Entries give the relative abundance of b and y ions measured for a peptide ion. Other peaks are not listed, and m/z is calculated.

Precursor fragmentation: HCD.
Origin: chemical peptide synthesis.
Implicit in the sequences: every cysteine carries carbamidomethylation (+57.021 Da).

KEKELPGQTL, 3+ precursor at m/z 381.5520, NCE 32
132.10  100 y1,
233.15  27 y2,
258.14  19 b2,
314.69  18 b5++,
363.21  13 b6++,
386.24  10 b3,
391.72  53 b7++,
455.75  13 b8++,
515.28  13 y5,
628.37  57 y6,
782.44  10 b7,
910.50  9 b8

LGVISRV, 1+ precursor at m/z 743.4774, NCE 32
118.09  1 y1,
171.11  10 b2,
270.18  100 b3,
274.19  8 y2,
361.22  10 y3,
383.27  16 b4,
470.30  8 b5,
474.30  5 y4,
573.37  2 y5,
626.40  77 b6,
630.39  4 y6

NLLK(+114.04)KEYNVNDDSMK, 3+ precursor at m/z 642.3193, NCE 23
147.11  4 y1,
228.13  23 b2,
341.22  11 b3,
356.23  2 b5++,
365.19  5 y3,
420.75  1 b6++,
461.70  1 y8++,
480.21  4 y4,
502.28  3 b7++,
543.23  3 y9++,
559.30  6 b8++,
583.36  3 b4,
595.24  4 y5,
608.84  7 b9++,
665.86  2 b10++,
671.80  10 y11++,
709.28  28 y6,
723.37  2 b11++,
780.89  3 b12++,
792.87  48 y12++,
808.35  13 y7,
824.40  1 b13++,
840.49  2 b6,
849.41  100 y13++,
889.92  2 b14++,
905.95  5 y14++,
922.39  12 y8,
1003.56  2 b7,
1085.46  4 y9,
1117.60  1 b8,
1214.50  2 y10

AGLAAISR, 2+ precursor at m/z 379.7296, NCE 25
129.07  4 b2,
175.12  4 y1,
242.15  31 b3,
259.16  2 y5++,
262.15  9 y2,
313.19  8 b4,
315.70  6 y6++,
375.24  24 y3,
384.22  3 b5,
446.27  72 y4,
517.31  100 y5,
630.39  8 y6,
687.41  10 y7

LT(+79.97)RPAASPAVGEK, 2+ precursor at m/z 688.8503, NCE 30
147.11  56 y1,
276.16  15 y2,
333.18  79 y3,
432.25  24 y4,
463.75  4 y10++,
541.80  29 y11++,
551.28  6 b11++,
600.34  24 y6,
687.37  13 y7,
758.40  4 y8,
829.44  4 y9,
926.49  100 y10,
1044.52  4 b10

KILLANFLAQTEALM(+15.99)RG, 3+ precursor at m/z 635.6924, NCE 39
232.14  23 y2,
242.19  7 b2,
246.63  3 y4++,
355.27  14 b3,
379.18  38 y3,
400.76  8 b7++,
457.30  3 b8++,
468.35  21 b4,
492.26  41 y4,
539.39  27 b5,
563.30  78 y5,
653.43  78 b6,
692.34  46 y6,
793.39  57 y7,
800.50  100 b7,
913.59  23 b8,
921.45  22 y8,
984.62  15 b9,
992.48  23 y9,
1112.68  3 b10

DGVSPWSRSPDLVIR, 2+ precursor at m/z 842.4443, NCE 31
175.12  15 y1,
272.12  3 b3,
288.20  1 y2,
359.16  3 b4,
387.27  1 y3,
500.36  32 y4,
592.77  1 b11++,
649.31  2 b12++,
663.37  4 y11++,
706.89  2 y12++,
712.44  3 y6,
784.93  100 y14++,
799.47  5 y7,
885.42  2 b8,
972.45  1 b9,
1069.51  5 b10,
1184.53  21 b11,
1297.62  2 b12,
1396.69  4 b13,
1509.77  4 b14

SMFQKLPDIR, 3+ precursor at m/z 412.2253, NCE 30
175.12  8 y1,
219.08  12 b2,
250.65  10 y4++,
288.20  100 y2,
366.15  2 b3,
371.23  3 y6++,
403.23  7 y3,
435.26  1 y7++,
494.21  2 b4,
500.28  49 y4,
508.80  7 y8++,
613.37  21 y5,
735.39  1 b6,
741.46  32 y6,
869.52  1 y7

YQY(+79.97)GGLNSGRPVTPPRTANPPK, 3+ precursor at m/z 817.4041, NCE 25
244.17  8 y2,
292.13  50 b2,
341.22  46 y3,
489.28  35 y9++,
535.16  29 b3,
539.80  15 y10++,
588.75  10 b10++,
592.18  6 b4,
637.86  30 y12++,
686.81  5 b12++,
737.33  7 b13++,
744.43  10 y14++,
762.29  6 b6,
787.94  22 y15++,
844.96  31 y16++,
901.51  8 y17++,
930.02  12 y18++,
958.53  56 y19++,
977.55  9 y9,
1055.50  68 b19++,
1078.60  5 y10,
1080.04  100 y20++,
1104.02  9 b20++,
1176.48  9 b10,
1274.72  5 y12